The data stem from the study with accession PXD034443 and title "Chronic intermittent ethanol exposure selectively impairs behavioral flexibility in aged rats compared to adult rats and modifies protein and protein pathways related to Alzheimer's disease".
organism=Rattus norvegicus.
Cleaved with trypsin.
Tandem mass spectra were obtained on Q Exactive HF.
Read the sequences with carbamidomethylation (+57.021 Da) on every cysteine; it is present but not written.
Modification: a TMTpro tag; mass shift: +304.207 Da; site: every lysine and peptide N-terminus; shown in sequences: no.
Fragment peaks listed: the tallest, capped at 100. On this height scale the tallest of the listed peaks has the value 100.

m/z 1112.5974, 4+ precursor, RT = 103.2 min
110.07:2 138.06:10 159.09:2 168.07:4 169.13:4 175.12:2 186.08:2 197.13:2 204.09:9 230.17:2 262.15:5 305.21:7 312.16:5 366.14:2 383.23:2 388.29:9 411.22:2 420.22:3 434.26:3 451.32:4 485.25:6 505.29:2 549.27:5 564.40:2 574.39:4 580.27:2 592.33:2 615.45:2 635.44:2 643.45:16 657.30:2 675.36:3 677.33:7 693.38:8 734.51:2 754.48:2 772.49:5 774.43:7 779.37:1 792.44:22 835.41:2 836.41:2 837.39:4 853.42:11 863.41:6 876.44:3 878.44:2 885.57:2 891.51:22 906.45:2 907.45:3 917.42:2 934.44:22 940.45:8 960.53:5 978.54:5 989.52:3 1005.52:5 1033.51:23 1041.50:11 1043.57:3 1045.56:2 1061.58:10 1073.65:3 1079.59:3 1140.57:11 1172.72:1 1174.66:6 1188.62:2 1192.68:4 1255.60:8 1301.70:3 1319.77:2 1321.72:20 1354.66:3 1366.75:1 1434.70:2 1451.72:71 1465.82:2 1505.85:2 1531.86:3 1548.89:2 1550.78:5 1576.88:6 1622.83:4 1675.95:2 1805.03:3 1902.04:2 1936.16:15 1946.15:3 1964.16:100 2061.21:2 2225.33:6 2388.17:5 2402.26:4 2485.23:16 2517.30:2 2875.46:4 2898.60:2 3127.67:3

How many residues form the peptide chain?
The peptide has 35 residues.

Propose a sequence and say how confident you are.
EASTVVSTLEPLKPPPQEQWAVPVDVTSPVGDFYR
Confidence in the match: 99%
Also possible: -

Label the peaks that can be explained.
y1 175.12
y3 485.25
y5 657.30
y7 853.42
y8 940.45
y9 1041.50
y10 1140.57
y11 1255.60
y12 1354.66
y13 1451.72
y14 1550.78
b1 434.26
b2 505.29
b3 592.33
b4 693.38
b5 792.44
b6 891.51
b7 978.54
b8 1079.59
b9 1192.68
b10 1321.72
b12 1531.86
b13 1964.16
b14 2061.21
y7-H2O 835.41
y13-NH3 1434.70
b4-H2O 675.36
b5-H2O 774.43
b7-H2O 960.53
b8-H2O 1061.58
b9-H2O 1174.66
b13-H2O 1946.15
a13 1936.16
int(VP-CO) 169.13
int(VP) 197.13
int(PVD) 312.16
int(VPVD) 411.22
int(PPPQ) 420.22
int(PPPQE) 549.27
int(PPQEQ) 580.27
int(PLK) 643.45
int(PPPQEQ) 677.33
int(EPLK) 772.49
imm(W) 159.09
tag ion 305.21
y7-H2O M+1 836.41